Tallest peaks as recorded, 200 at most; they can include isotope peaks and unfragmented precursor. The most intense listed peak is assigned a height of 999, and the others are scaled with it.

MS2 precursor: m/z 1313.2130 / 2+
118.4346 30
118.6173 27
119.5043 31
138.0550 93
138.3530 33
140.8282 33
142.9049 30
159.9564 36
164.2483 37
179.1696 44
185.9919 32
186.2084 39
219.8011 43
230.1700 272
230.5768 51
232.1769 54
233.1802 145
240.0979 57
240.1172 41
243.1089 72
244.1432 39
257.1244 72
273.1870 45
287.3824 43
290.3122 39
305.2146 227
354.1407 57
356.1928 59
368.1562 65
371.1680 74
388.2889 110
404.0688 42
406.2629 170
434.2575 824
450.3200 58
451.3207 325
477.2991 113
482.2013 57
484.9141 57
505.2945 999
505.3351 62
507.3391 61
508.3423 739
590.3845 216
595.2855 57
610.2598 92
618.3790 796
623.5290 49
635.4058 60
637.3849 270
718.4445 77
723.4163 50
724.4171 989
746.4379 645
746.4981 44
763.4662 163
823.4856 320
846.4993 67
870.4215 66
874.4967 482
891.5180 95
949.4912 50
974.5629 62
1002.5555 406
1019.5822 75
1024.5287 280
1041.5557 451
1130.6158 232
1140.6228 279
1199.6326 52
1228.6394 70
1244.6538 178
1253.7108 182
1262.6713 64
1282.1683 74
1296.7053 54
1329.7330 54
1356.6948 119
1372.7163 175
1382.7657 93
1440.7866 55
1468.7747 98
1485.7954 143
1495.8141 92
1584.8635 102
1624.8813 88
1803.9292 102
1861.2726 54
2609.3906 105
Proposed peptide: [TMTpro]-EAIQQQQNQLVW[Dioxidation]VSEGK[TMTpro] (prob. 90%)
Theoretical neutral mass: 2624.4055 Da
Mass error: +2.3 ppm
Share of listed intensity explained: 74%
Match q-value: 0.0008
From protein: Tight junction protein 1 (Tjp1, P39447)
Residues whose order the peaks leave open: none
Fragment ions: internal-QN at 243.1089, internal-QQ at 257.1244, whole tag at 305.2146, internal-NQL at 356.1928, internal-QQN at 371.1680, a1 at 406.2629, b1 at 434.2575, y1 at 451.3207, a2 at 477.2991, b2 at 505.2945, y2 at 508.3423, a3 at 590.3845, b3 at 618.3790, y3 at 637.3849, a4 at 718.4445, y4 at 724.4171, b4 at 746.4379, y5 at 823.4856, a5 at 846.4993, b5 at 874.4967, a6 at 974.5629, b6 at 1002.5555, y6-17 at 1024.5287, y6 at 1041.5557, b7 at 1130.6158, y7 at 1140.6228, b8 at 1244.6538, y8 at 1253.7108, b9 at 1372.7163, b10-17 at 1468.7747, b10 at 1485.7954, y10 at 1495.8141, b11 at 1584.8635

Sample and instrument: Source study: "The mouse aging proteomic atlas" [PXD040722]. The sample originates from Mus musculus. Sample details: strain: C57BL/6J; genotype: wild type; mixed in run: ages 6, 15, 24 and 30 months. Proteins were proteolysed with trypsin. Acquisition instrument: Orbitrap Fusion Lumos.